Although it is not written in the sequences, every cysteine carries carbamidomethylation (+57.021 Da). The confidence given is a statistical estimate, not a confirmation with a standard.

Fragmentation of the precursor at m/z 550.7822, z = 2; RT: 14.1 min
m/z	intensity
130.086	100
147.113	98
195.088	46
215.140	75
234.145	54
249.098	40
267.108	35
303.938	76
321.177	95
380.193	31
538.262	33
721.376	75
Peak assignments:
130.086: y1-NH3
147.113: y1
234.145: y2
249.098: b2-H2O
267.108: b2
321.177: y3
380.193: b3
Top hit: HELM(ox)RPSSK 0.98
Chemical formula: C45H77N15O15S
Monoisotopic mass: 1099.5444 Da
Explained intensity: 60%
Bond coverage: 5 of 8
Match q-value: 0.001
Protein match: [histone H3]-lysine(9) N-methyltransferase (EHMT1, A0A9L0S4R7)
Residues: 597-605
Protein's organism: Equus caballus
Observed mass: 1099.550 Da

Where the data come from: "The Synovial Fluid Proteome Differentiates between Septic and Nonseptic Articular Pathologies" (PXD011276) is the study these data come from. Source species: Equus caballus. The digest was prepared with trypsin. For these measurements the instrument was Q Exactive.